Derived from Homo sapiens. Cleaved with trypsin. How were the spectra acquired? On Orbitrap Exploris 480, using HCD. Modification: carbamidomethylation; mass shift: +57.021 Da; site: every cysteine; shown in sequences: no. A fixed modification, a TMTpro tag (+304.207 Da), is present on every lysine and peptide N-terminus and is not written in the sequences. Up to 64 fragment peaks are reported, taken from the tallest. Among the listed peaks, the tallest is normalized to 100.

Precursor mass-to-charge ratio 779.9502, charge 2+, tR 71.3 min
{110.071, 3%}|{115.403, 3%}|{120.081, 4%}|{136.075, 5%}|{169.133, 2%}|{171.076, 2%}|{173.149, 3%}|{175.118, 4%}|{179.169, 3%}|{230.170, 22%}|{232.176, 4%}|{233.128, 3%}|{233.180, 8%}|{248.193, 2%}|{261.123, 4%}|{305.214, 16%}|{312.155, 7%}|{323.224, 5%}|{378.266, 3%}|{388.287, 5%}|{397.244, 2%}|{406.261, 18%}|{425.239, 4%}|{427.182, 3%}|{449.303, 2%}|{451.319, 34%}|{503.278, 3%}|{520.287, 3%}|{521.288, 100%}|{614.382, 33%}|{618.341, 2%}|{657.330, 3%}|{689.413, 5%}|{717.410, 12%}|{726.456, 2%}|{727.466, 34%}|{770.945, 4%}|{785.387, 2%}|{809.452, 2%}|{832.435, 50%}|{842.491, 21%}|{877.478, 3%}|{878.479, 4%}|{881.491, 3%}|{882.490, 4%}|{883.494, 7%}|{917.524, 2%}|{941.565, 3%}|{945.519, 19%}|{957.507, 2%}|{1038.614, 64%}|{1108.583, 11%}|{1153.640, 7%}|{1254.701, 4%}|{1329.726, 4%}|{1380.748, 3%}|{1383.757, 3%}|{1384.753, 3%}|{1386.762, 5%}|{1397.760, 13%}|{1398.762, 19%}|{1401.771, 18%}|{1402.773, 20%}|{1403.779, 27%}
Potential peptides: {"TDPVDIYK": "very high"}
Formula: C59[13C]14H117N11[15N]4O21; Theoretical neutral mass: 1557.8900 Da; Error: -2.6 ppm; Bonds covered: 7 of 7; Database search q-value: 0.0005; Protein: Ras GTPase-activating-like protein IQGAP1 (IQGAP1, P46940); Position in protein: 1089-1096; Organism: Homo sapiens; Precursor neutral mass: 1557.886 Da
Explained peaks:
- y1, 451.319
- y2, 614.382
- y3, 727.466
- y4, 842.491
- y5, 941.565
- y6, 1038.614
- y7, 1153.640
- b1, 406.261
- b2, 521.288
- b3, 618.341
- b4, 717.410
- b5, 832.435
- b6, 945.519
- b7, 1108.583
- b2-H2O, 503.278
- a1, 378.266
- a4, 689.413
- a6, 917.524
- precursor-H2O²⁺, 770.945
- int. DPV, 312.155
- int. PVDI, 425.239
- int. DPVD, 427.182
- immonium Y, 136.075
- whole tag, 305.214